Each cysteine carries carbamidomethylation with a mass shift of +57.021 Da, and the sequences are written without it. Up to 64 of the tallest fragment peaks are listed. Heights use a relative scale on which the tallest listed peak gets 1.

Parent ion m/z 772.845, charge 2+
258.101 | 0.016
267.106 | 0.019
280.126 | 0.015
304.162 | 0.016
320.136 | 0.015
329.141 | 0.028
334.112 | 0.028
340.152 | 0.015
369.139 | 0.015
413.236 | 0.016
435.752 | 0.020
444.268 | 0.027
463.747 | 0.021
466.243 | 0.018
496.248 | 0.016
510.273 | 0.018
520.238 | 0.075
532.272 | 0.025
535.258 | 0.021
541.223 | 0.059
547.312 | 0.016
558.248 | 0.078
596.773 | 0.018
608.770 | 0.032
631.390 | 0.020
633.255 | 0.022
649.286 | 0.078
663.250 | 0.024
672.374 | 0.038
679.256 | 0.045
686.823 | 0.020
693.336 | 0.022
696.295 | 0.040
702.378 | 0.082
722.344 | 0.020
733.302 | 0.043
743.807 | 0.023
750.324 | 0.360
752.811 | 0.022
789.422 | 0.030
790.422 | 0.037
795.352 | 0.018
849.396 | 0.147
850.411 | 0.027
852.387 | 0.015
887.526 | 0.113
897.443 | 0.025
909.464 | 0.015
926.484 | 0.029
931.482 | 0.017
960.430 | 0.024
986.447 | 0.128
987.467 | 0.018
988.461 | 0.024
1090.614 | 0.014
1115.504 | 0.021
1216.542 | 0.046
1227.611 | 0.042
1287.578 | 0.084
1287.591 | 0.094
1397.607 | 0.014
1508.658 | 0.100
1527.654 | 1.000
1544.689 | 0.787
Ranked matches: {"QEATEHVTESEER": "99%"}
Modified residues: none
Molecular formula: C61H97N19O28
Intensity explained: 48%
Bonds covered: 9 of 12
Protein's organism: Mus musculus
Matched peaks:
y2	304.162
b3	329.141
y4	520.238
b5-H2O	541.223
y9^2	558.248
y10^2	608.770
y5	649.286
b6-NH3	679.256
b6	696.295
y6-NH3	733.302
y6	750.324
b7	795.352
y7	849.396
y8	986.447
y9	1115.504
y10	1216.542
y11	1287.578
precursor	1544.689

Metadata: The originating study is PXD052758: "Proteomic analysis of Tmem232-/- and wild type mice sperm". Origin (species): Mus musculus. The peptides result from digestion with trypsin. The mass spectrometer used for acquisition was timsTOF Pro. Charge deconvolution was applied to those fragments whose charge was readable.